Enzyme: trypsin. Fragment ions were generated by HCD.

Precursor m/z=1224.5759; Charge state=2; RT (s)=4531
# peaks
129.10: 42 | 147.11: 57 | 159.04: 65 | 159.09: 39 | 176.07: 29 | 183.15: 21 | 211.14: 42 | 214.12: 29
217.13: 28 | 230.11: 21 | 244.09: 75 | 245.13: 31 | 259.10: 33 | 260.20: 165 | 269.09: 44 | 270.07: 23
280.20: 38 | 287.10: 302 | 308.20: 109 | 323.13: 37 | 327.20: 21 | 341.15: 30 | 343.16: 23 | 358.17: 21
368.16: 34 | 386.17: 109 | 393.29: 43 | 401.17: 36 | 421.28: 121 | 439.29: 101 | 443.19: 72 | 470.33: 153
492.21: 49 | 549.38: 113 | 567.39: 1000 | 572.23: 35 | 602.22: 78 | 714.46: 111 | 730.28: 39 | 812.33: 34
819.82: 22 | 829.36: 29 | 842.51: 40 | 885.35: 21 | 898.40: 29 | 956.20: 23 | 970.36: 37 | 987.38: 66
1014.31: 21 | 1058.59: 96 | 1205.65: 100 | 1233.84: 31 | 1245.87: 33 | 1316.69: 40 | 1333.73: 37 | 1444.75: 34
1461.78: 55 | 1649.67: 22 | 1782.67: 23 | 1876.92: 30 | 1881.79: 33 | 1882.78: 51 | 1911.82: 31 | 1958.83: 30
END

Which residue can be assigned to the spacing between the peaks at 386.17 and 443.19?
The observed gap, 57.02, agrees with the residue mass of glycine (G), 57.02.

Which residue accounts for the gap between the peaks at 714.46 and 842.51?
A gap of 128.05 fits glutamine (Q), residue mass 128.06.

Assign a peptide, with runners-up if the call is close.
[Carbamyl]-DQVGEDNWQQFSEQFPPLLK (99%)

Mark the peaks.
y1-18 = 129.10, y1 = 147.11, b1 = 159.04, imm. W = 159.09, int PL-28 = 183.15, int PL = 211.14, int FP-28 = 217.13, int FP = 245.13, a2 = 259.10, y2 = 260.20, b2-18 = 269.09, b2-17 = 270.07, b2 = 287.10, int PPL = 308.20, a3 = 358.17, b3-18 = 368.16, b3 = 386.17, int VGED = 401.17, int PPLL = 421.28, b4 = 443.19, y4 = 470.33, int QFSE = 492.21, y5 = 567.39, b5 = 572.23, y6 = 714.46, y7 = 842.51, b8 = 987.38, y9 = 1058.59, y10 = 1205.65, y11-17 = 1316.69, y11 = 1333.73, y12-17 = 1444.75, y12 = 1461.78, y15 = 1876.92

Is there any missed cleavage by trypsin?
Missed cleavages: none.

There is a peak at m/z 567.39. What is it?
For m/z 567.39, the assignment is y5: the last 5 residues (PPLLK), charge 1+.

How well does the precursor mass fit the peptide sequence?
Computed m/z 1224.5770, giving -0.9 ppm error.